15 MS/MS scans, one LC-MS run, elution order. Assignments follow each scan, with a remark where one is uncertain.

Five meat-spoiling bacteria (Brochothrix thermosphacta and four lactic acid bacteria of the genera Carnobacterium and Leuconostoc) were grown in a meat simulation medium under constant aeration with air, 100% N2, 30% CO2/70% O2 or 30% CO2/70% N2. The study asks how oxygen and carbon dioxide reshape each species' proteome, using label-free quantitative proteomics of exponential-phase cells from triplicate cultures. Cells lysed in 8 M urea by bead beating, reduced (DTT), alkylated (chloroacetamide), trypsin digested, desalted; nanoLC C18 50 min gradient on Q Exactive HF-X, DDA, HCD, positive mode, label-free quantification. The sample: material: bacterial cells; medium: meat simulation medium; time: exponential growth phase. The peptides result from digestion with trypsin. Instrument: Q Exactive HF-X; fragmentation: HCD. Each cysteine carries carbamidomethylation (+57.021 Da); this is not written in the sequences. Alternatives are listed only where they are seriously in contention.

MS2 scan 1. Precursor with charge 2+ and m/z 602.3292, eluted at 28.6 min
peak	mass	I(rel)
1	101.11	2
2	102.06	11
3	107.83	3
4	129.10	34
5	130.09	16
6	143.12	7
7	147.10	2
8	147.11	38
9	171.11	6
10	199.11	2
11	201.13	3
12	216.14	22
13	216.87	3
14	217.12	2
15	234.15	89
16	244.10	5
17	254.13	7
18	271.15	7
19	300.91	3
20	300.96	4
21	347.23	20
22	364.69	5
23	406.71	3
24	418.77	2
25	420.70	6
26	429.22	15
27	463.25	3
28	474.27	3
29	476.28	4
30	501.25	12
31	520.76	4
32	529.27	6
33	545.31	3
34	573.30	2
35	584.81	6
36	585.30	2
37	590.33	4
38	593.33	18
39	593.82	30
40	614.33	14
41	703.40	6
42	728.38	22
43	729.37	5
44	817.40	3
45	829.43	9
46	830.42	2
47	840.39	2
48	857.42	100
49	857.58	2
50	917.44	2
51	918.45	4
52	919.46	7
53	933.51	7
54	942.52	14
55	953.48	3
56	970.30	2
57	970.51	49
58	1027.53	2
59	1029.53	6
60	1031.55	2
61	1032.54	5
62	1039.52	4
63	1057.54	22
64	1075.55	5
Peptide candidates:
- NRTELNEISK, very high, 99%
Error: +15.2 ppm
Ion assignments:
  147.11 y1
  234.15 y2
  347.23 y3
  476.28 y4
  590.33 y5
  703.40 y6
  933.51 y8
  545.31 y9(2+)
  271.15 b2
  501.25 b4
  614.33 b5
  728.38 b6
  364.69 b6(2+)
  857.42 b7
  429.22 b7(2+)
  970.51 b8
  1057.54 b9
  529.27 b9(2+)
  129.10 y1-H2O
  130.09 y1-NH3
  216.14 y2-H2O
  217.12 y2-NH3
  573.30 y5-NH3
  254.13 b2-NH3
  840.39 b7-NH3
  420.70 b7-NH3(2+)
  953.48 b8-NH3
  520.76 b9-NH3(2+)
  829.43 a7
  942.52 a8
  593.33 prec-H2O(2+)
  593.82 prec-NH3(2+)
  201.13 IS internal
  244.10 NE internal
  101.11 imm(K)
  102.06 imm(E)

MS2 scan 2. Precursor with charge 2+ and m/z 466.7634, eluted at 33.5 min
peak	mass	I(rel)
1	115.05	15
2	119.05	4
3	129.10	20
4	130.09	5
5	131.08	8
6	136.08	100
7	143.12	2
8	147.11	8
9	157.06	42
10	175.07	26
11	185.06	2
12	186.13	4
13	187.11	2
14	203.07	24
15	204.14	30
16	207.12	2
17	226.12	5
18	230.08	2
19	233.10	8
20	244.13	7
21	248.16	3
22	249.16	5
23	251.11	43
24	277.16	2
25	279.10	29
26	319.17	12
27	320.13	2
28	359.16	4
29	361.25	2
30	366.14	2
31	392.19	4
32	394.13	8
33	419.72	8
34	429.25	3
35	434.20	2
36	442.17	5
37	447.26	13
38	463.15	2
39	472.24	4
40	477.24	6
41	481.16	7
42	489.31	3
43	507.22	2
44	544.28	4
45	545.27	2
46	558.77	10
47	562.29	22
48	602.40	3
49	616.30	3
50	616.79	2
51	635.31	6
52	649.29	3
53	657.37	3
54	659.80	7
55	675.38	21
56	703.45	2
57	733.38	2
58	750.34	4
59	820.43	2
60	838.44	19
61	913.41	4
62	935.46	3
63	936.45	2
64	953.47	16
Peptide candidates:
- NDTIQLTK, high, 90%
Error: +15.8 ppm
Ion assignments:
  147.11 y1
  248.16 y2
  361.25 y3
  489.31 y4
  602.40 y5
  703.45 y6
  230.08 b2
  129.10 y1-H2O
  130.09 y1-NH3

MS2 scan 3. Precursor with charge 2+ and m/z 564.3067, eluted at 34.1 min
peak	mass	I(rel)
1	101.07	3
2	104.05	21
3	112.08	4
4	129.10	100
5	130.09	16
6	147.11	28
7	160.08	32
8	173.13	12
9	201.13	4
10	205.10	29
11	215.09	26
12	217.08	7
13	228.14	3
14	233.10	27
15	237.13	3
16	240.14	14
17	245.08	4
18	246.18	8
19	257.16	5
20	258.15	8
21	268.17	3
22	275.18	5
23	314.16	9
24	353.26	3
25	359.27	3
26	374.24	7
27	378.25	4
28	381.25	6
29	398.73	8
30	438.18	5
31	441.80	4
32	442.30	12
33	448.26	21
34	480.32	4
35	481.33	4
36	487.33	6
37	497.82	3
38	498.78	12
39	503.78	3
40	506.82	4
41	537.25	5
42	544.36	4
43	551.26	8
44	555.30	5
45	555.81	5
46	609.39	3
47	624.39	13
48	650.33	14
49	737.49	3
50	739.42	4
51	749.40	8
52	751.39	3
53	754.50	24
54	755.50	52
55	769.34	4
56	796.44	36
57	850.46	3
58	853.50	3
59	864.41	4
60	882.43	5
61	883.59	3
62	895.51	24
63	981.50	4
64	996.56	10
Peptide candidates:
- KCTFTIMVK, high, 90%
Error: +9.7 ppm | Source protein: Single-stranded DNA-binding protein (BN424_pa0023, A0A1Z5AZA0)
Ion assignments:
  147.11 y1
  246.18 y2
  537.25 b4
  751.39 b6
  882.43 b7
  981.50 b8
  129.10 y1-H2O
  130.09 y1-NH3
  864.41 b7-H2O
  555.30 prec-H2O(2+)
  104.05 imm(M)

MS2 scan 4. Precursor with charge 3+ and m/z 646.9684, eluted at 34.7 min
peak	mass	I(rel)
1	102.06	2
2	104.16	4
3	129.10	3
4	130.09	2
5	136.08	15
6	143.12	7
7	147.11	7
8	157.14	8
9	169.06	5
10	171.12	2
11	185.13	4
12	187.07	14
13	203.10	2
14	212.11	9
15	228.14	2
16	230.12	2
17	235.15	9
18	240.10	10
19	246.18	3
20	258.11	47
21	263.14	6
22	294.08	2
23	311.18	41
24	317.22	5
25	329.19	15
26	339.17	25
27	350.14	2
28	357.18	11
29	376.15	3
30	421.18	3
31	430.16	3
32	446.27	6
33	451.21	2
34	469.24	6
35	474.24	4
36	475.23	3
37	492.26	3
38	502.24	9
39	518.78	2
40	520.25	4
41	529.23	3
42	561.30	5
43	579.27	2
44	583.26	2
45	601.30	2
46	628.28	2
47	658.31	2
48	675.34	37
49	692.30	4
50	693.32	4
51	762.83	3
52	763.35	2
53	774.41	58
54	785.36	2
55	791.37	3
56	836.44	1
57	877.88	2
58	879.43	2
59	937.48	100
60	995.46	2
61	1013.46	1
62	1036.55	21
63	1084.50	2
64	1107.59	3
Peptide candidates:
- ALTEGNQTELNSHLHCD, low, 60%
Ion assignments:
  294.08 y2
  762.83 y13(2+)
  877.88 y15(2+)
  185.13 b2
  157.14 a2

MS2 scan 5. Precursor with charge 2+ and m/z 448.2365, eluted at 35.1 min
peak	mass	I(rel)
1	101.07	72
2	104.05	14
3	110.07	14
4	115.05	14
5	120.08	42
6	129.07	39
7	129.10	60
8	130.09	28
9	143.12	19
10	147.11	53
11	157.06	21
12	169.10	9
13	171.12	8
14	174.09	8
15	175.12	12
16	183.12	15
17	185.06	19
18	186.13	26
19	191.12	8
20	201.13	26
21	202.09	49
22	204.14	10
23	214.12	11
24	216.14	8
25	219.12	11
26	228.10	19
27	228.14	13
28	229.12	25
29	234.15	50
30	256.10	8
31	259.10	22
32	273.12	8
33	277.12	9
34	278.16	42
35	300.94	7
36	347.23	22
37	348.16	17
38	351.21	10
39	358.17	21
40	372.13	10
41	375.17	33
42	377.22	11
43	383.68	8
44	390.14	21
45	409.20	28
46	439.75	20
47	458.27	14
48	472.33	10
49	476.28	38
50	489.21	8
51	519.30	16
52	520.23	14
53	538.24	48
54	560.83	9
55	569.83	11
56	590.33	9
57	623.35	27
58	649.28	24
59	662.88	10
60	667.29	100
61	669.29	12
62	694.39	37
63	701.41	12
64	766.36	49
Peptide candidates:
- SNAFEISK, very high, 99%
Error: +15.3 ppm
Ion assignments:
  147.11 y1
  234.15 y2
  347.23 y3
  476.28 y4
  623.35 y5
  694.39 y6
  202.09 b2
  273.12 b3
  129.10 y1-H2O
  130.09 y1-NH3
  216.14 y2-H2O
  458.27 y4-H2O
  185.06 b2-NH3
  256.10 b3-NH3
  174.09 a2
  348.16 AFE internal
  120.08 imm(F)
Apparently also in the isolation window: GAVEEMMK/2 at m/z 447.71, with b2 129.07, b3 228.14, y2 278.16, y3 409.20, y4 538.24, y5 667.29, y6 766.36

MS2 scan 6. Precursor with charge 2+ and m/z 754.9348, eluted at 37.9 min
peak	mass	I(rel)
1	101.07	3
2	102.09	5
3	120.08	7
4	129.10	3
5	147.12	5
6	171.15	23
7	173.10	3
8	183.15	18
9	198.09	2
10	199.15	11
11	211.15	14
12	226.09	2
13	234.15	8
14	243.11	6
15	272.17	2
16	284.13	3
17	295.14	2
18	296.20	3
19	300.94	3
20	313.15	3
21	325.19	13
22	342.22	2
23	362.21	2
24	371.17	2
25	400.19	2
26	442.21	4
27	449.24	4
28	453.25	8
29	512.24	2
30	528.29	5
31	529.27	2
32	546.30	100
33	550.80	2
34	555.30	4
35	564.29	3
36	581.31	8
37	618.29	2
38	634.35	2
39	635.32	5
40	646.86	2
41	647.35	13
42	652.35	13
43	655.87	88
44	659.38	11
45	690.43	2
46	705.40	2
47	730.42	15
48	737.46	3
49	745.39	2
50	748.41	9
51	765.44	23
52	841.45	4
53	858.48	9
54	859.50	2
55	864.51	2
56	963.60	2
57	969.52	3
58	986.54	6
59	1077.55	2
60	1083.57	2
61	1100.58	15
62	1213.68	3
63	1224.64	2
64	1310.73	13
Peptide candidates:
- VVPLNQQAIPSQSK, very high, 99%
Error: +12.7 ppm | Source protein: Cell division protein SepF (sepF, A0AAW8RAY9)
Ion assignments:
  147.12 y1
  234.15 y2
  362.21 y3
  449.24 y4
  546.30 y5
  659.38 y6
  730.42 y7
  858.48 y8
  986.54 y9
  1100.58 y10
  550.80 y10(2+)
  1310.73 y12
  655.87 y12(2+)
  705.40 y13(2+)
  199.15 b2
  296.20 b3
  129.10 y1-H2O
  528.29 y5-H2O
  529.27 y5-NH3
  841.45 y8-NH3
  969.52 y9-NH3
  1083.57 y10-NH3
  646.86 y12-H2O(2+)
  647.35 y12-NH3(2+)
  171.15 a2
  183.15 PL-CO internal
  211.15 PL internal
  243.11 NQ internal
  295.14 PSQ-H2O internal
  313.15 PSQ internal
  325.19 PLN internal
  371.17 NQQ internal
  400.19 PSQS internal
  442.21 NQQA internal
  453.25 PLNQ internal
  581.31 PLNQQ internal
  652.35 PLNQQA internal
  101.07 imm(Q)

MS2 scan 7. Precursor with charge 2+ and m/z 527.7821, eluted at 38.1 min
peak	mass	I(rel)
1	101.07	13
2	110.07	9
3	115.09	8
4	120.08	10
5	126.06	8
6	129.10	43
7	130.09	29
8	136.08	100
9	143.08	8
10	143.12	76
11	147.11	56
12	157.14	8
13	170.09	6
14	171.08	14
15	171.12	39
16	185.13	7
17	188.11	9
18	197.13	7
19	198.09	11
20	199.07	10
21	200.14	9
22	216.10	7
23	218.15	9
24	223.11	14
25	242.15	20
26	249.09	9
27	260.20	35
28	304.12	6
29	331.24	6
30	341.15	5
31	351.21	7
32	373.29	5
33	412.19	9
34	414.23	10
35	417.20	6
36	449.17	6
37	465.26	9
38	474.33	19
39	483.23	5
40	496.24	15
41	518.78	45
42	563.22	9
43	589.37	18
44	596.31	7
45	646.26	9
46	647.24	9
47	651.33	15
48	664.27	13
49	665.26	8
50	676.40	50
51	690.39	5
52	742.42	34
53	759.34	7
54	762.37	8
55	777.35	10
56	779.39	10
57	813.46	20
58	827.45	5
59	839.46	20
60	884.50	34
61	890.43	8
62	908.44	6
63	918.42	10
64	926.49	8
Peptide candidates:
- QSYSDTILK, very high, 99%
Error: +14.6 ppm
Ion assignments:
  147.11 y1
  260.20 y2
  373.29 y3
  474.33 y4
  589.37 y5
  676.40 y6
  839.46 y7
  926.49 y8
  216.10 b2
  908.44 b8
  129.10 y1-H2O
  130.09 y1-NH3
  198.09 b2-H2O
  199.07 b2-NH3
  449.17 b4-NH3
  563.22 b5-H2O
  664.27 b6-H2O
  665.26 b6-NH3
  777.35 b7-H2O
  890.43 b8-H2O
  101.07 a1
  188.11 a2
  518.78 prec-H2O(2+)
  304.12 SDT internal
  417.20 SDTI internal
  136.08 imm(Y)

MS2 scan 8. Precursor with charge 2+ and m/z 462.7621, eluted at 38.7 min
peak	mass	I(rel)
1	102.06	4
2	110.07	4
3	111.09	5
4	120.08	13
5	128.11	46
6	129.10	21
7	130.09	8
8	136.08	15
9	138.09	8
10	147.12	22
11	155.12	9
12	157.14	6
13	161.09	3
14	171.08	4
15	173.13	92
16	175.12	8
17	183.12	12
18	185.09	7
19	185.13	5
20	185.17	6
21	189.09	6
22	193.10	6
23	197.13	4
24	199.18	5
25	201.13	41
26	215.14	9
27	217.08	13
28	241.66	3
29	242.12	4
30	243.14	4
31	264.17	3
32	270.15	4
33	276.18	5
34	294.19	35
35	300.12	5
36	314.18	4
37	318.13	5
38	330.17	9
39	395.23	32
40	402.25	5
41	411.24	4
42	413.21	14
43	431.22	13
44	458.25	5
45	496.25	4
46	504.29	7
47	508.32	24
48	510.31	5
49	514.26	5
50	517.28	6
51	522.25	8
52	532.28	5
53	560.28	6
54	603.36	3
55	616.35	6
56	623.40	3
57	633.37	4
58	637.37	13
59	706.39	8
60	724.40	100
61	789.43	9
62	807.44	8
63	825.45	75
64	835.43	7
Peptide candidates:
- VTSELTFK, very high, 99%
Error: +14.3 ppm | Source protein: Acyl carrier protein (acpP, A0AAW8RDB5)
Ion assignments:
  147.12 y1
  294.19 y2
  395.23 y3
  508.32 y4
  637.37 y5
  724.40 y6
  825.45 y7
  201.13 b2
  129.10 y1-H2O
  130.09 y1-NH3
  276.18 y2-H2O
  706.39 y6-H2O
  807.44 y7-H2O
  183.12 b2-H2O
  270.15 b3-H2O
  173.13 a2
  161.09 TS-CO internal
  171.08 TS-H2O internal
  189.09 TS internal
  197.13 LT-H2O internal
  215.14 LT internal
  217.08 SE internal
  243.14 EL internal
  300.12 TSE-H2O internal
  318.13 TSE internal
  330.17 SEL internal
  431.22 TSEL internal
  102.06 imm(E)
  120.08 imm(F)
Apparently also in the isolation window: KANPVILEPMM[Oxidation]K/3 at m/z 462.93, with b3 314.18, b4 411.24, b5 510.31, y4 522.25, b6 623.40

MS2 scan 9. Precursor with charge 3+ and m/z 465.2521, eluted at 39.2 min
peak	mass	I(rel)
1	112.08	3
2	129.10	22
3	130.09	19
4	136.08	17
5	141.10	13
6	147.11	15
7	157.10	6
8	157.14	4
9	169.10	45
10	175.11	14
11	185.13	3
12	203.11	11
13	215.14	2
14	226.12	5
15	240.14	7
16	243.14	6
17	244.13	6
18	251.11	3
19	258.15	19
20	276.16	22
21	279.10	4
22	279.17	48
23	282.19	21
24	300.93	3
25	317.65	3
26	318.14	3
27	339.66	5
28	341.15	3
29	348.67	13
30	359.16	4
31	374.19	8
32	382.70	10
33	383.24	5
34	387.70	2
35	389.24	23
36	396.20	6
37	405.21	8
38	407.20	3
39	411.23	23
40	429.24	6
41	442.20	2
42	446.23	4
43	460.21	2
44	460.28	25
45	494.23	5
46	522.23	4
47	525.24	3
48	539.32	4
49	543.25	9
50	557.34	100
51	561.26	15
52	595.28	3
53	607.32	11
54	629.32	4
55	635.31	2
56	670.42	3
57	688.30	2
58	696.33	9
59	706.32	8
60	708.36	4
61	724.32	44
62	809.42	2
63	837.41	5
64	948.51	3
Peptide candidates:
- TTDKDYLPAIEK, very high, 99%
Error: +14.9 ppm | Source protein: Pyruvate kinase (pyk, A0A2R8A0K1)
Ion assignments:
  147.11 y1
  276.16 y2
  389.24 y3
  460.28 y4
  557.34 y5
  279.17 y5(2+)
  670.42 y6
  948.51 y8
  203.11 b2
  318.14 b3
  446.23 b4
  561.26 b5
  724.32 b6
  837.41 b7
  129.10 y1-H2O
  130.09 y1-NH3
  258.15 y2-H2O
  539.32 y5-H2O
  543.25 b5-H2O
  706.32 b6-H2O
  175.11 a2
  696.33 a6
  809.42 a7
  141.10 PA-CO internal
  157.14 AI-CO internal
  169.10 PA internal
  185.13 AI internal
  215.14 IE-CO internal
  243.14 IE internal
  244.13 DK internal
  251.11 DY-CO internal
  279.10 DY internal
  282.19 LPA internal
  359.16 DKD internal
  407.20 KDY internal
  411.23 PAIE internal
  460.21 TDKD internal
  522.23 DKDY internal
  136.08 imm(Y)

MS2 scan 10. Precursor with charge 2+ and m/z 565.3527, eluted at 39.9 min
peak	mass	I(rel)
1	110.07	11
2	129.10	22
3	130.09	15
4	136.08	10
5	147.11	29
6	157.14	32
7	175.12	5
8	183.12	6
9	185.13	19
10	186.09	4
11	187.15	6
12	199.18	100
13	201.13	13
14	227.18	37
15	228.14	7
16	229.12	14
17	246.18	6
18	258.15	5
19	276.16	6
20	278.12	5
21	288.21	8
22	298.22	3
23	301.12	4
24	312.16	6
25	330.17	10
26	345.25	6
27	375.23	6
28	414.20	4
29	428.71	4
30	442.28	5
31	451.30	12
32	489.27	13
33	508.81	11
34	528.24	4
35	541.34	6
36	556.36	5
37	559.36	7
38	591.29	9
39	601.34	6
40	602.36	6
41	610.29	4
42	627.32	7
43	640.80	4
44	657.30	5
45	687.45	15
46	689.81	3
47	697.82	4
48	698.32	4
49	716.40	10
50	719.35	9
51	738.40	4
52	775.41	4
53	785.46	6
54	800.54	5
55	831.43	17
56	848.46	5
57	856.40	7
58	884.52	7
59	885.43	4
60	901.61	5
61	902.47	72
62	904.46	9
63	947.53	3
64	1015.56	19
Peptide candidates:
- LDTIKVDVVK, very high, 99%
Error: +13.6 ppm
Ion assignments:
  147.11 y1
  246.18 y2
  345.25 y3
  559.36 y5
  687.45 y6
  800.54 y7
  451.30 y8(2+)
  508.81 y9(2+)
  229.12 b2
  330.17 b3
  785.46 b7
  884.52 b8
  129.10 y1-H2O
  130.09 y1-NH3
  442.28 y4-H2O
  541.34 y5-H2O
  312.16 b3-H2O
  201.13 a2

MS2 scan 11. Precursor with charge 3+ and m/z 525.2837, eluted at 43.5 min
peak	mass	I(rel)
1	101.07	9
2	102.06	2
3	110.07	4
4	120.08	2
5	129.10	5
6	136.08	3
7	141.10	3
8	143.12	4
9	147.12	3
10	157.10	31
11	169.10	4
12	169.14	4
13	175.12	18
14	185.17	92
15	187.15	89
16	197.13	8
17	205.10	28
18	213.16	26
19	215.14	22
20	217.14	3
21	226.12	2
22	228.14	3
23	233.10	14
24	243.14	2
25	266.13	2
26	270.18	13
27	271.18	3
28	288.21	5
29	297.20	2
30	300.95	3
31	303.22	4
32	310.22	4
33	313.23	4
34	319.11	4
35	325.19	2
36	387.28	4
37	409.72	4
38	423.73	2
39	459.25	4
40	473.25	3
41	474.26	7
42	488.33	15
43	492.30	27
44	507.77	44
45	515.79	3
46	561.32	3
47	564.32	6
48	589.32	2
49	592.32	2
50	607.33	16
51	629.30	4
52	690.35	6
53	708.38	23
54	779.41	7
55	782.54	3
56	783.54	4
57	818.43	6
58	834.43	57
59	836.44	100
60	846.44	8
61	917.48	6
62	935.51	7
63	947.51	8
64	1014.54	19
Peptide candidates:
- TMITLPAGVEEEKR, high, 90%
Error: +7.1 ppm | Source protein: Cyclic di-AMP binding protein CbpA (cbpA, A0A2R7ZVN0)
Ion assignments:
  175.12 y1
  303.22 y2
  690.35 y5
  846.44 y7
  423.73 y7(2+)
  917.48 y8
  459.25 y8(2+)
  1014.54 y9
  507.77 y9(2+)
  564.32 y10(2+)
  233.10 b2
  205.10 a2
  102.06 imm(E)

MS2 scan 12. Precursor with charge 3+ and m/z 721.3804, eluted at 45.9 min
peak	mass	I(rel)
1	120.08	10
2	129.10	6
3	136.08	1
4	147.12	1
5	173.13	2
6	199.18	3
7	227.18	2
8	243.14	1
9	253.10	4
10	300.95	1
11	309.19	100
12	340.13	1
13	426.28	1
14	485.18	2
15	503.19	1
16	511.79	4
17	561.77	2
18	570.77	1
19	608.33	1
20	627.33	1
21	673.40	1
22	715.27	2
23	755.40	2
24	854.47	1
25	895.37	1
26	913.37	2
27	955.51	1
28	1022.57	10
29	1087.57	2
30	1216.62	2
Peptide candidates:
- DHSYPDPTKVPAVFTASTTK, high, 90%
Error: +23.2 ppm | Source protein: D-alanine aminotransferase (dat, A0A7Z8CYZ4)
Ion assignments:
  147.12 y1
  608.33 y6
  755.40 y7
  854.47 y8
  1022.57 y10
  511.79 y10(2+)
  955.51 y18(2+)
  253.10 b2
  340.13 b3
  503.19 b4
  715.27 b6
  913.37 b8
  570.77 b10(2+)
  129.10 y1-H2O
  485.18 b4-H2O
  895.37 b8-H2O
  561.77 b10-H2O(2+)
  426.28 PTKV internal
  120.08 imm(F)
  136.08 imm(Y)

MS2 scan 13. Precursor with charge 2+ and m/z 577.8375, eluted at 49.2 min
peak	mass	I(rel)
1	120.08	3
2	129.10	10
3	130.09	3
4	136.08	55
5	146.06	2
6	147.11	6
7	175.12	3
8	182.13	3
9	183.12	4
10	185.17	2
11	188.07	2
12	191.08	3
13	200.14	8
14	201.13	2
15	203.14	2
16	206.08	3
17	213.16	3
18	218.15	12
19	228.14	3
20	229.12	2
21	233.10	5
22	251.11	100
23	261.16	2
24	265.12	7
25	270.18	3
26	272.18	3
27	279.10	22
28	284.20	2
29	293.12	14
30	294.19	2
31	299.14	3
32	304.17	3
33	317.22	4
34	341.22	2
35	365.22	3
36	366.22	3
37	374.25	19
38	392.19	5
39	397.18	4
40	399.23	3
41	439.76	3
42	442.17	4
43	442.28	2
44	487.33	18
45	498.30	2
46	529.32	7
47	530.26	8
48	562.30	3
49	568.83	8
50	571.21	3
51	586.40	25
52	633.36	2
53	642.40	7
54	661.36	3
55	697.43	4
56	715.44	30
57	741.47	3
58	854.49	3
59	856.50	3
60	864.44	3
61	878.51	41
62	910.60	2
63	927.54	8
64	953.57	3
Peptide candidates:
- QVADVLSGIPR, high, 90%
Error: +12.9 ppm
Ion assignments:
  175.12 y1
  272.18 y2
  442.28 y4
  529.32 y5
  642.40 y6
  741.47 y7
  856.50 y8
  927.54 y9
  228.14 b2
  200.14 a2
  568.83 prec-H2O(2+)
Apparently also in the isolation window: DYYEVLGVAK/2 at m/z 578.81, with y1 147.11, y2 218.15, b2 279.10, y3 317.22, y4 374.25, b3 442.17, y5 487.33, b4 571.21, y6 586.40, y7 715.44, y8 878.51

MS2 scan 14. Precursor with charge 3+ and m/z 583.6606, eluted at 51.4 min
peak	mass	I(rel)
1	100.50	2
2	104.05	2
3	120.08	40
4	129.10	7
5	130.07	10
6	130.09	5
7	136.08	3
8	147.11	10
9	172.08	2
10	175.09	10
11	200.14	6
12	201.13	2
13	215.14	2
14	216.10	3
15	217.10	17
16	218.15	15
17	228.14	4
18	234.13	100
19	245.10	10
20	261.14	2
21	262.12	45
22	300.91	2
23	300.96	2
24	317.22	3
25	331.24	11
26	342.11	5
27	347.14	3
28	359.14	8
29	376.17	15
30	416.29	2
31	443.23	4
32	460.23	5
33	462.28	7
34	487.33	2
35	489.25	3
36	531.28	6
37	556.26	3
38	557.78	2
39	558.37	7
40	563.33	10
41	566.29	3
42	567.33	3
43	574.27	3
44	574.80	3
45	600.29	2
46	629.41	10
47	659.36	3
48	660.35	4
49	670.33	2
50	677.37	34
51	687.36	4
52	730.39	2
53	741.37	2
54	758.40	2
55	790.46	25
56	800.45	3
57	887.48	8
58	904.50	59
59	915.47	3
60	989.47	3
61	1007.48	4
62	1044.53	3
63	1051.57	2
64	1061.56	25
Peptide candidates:
- EIDKVYSGDIAAAVGLK, high, 90%
Error: +13.9 ppm | Source protein: Elongation factor G (fusA, A0A2R7ZU98)
Ion assignments:
  147.11 y1
  317.22 y3
  416.29 y4
  487.33 y5
  558.37 y6
  629.41 y7
  1007.48 b9
  129.10 y1-H2O
  130.09 y1-NH3
  567.33 b5-H2O
  730.39 b6-H2O
  989.47 b9-H2O
  215.14 a2
  136.08 imm(Y)

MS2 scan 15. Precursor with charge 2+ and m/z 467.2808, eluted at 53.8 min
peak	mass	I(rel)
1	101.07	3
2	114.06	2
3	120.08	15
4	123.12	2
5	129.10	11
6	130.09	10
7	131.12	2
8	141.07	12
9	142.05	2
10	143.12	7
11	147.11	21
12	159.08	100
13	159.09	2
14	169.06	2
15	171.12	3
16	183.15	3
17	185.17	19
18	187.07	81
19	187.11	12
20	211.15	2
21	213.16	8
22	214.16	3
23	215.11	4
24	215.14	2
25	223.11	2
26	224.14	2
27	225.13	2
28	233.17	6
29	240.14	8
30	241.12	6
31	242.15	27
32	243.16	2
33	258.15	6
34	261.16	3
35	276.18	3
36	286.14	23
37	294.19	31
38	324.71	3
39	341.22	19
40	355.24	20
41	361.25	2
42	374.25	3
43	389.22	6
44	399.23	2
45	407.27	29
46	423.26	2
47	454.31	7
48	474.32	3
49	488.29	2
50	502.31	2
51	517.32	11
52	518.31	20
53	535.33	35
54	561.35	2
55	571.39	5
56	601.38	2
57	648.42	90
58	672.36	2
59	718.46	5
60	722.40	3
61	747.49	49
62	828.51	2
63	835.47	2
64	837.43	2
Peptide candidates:
- DAVIQLFK, very high, 99%
Error: +14.9 ppm | Source protein: Cellulose synthase (CKN69_04575, A0A7Z8CZB3)
Ion assignments:
  147.11 y1
  294.19 y2
  407.27 y3
  535.33 y4
  648.42 y5
  324.71 y5(2+)
  747.49 y6
  374.25 y6(2+)
  187.07 b2
  286.14 b3
  399.23 b4
  129.10 y1-H2O
  130.09 y1-NH3
  276.18 y2-H2O
  517.32 y4-H2O
  518.31 y4-NH3
  169.06 b2-H2O
  159.08 a2
  258.15 a3
  143.12 AV-CO internal
  171.12 AV internal
  185.17 VI-CO internal
  213.16 VI internal
  214.16 IQ-CO internal
  233.17 LF-CO internal
  242.15 IQ internal
  261.16 LF internal
  341.22 VIQ internal
  355.24 IQL internal
  389.22 QLF internal
  454.31 VIQL internal
  502.31 IQLF internal
  101.07 imm(Q)
  120.08 imm(F)